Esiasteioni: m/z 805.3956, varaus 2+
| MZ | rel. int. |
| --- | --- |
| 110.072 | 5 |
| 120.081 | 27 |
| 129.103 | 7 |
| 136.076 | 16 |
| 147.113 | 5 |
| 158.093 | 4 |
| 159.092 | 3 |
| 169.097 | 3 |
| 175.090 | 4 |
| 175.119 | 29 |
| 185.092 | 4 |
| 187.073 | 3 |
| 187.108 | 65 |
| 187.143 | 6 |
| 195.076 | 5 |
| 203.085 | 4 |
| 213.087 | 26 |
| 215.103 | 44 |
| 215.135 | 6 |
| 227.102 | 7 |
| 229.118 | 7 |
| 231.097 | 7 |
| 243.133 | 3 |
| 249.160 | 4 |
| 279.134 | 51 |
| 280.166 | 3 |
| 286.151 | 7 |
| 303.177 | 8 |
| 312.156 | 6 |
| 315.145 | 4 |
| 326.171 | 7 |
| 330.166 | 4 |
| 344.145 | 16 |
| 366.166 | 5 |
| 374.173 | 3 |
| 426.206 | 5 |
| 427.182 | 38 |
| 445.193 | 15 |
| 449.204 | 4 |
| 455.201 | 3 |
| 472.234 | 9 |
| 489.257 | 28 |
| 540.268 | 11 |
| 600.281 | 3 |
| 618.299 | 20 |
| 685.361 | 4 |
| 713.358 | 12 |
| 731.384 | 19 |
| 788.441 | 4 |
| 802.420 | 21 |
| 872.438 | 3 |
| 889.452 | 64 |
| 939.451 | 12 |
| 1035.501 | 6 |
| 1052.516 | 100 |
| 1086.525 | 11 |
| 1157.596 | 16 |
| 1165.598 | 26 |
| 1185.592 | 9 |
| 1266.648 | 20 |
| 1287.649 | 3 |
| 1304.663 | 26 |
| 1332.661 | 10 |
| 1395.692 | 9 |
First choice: DVETLYSALEWQR
Probability: 0.99
Other candidates: none in contention
PTMs: none
Formula: C72H108N18O24
Monoisotopic mass: 1608.7784 Da
Bond coverage: 11 of 12
Precursor neutral mass: 1608.777 Da
Peak identities: 1052.516 y8, 187.108 a2, 889.452 y7, 215.103 b2, 427.182 b4-H2O, 175.119 y1, 489.257 y3, 1165.598 y9, 213.087 int. ET-H2O, 802.420 y6, 618.299 y4, 1266.648 y10, 731.384 y5, 344.145 b3, 136.076 immonium Y, 445.193 b4, 540.268 b5-H2O, 1395.692 y11, 472.234 y3-NH3, 303.177 y2, 231.097 int. ET, 286.151 y2-NH3, 229.118 int. VE, 312.156 int. VET-H2O, 315.145 int. WQ, 158.093 y1-NH3, 330.166 int. VET, 159.092 immonium W, 243.133 int. LE

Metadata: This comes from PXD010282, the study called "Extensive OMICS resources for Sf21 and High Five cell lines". The study covers Spodoptera frugiperda and Trichoplusia ni. The sample: strain: Sf21; material: cells; extract: tryptic peptides, high pH reversed-phase prefractionated; method: MaxQuant Andromeda peak list, HCD FTMS. Proteins were digested with trypsin. The peak lists were processed by MaxQuant, which moves fragments of known charge to their 1+ m/z.